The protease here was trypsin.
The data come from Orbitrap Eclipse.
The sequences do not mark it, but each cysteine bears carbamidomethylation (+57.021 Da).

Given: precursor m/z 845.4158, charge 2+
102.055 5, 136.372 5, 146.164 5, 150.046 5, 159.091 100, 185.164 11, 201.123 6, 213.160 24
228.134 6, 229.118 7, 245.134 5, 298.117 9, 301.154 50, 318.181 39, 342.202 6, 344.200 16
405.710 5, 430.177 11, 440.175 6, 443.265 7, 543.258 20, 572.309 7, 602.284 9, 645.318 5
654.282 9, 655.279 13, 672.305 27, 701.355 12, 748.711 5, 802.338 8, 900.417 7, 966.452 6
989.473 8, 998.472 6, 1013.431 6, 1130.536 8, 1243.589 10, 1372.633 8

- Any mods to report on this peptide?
  No, nothing to report.

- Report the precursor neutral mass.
  Take the m/z, subtract 1.00728, multiply what remains by 2, and you get 1688.817 Da.

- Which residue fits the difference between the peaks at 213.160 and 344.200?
  That is a gap of 131.040, so it matches methionine (M) (residue mass 131.040).

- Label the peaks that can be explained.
  - y2, 318.181
- y8, 989.473
- b2, 213.160
- b3, 344.200
- b4, 443.265
- b5, 572.309
- b6, 701.355
- b10, 1130.536
- b11, 1243.589
- b12, 1372.633
- b9-H2O, 998.472
- a2, 185.164
- internal-VE-CO, 201.123
- internal-NL, 228.134
- internal-VE, 229.118
- internal-LM, 245.134
- internal-PSMN, 430.177
- internal-NLEW, 543.258
- internal-PSMNLE, 672.305
- E immonium, 102.055
- W immonium, 159.091

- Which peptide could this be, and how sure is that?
  VLMVEEPSMNLEWL
Confidence: 0.99
Other contenders: nothing close

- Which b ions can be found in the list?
  b2, b3, b4, b5, b6, b10, b11 and b12.

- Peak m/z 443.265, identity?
  m/z 443.265 is b4: the first 4 residues (VLMV), charge 1+.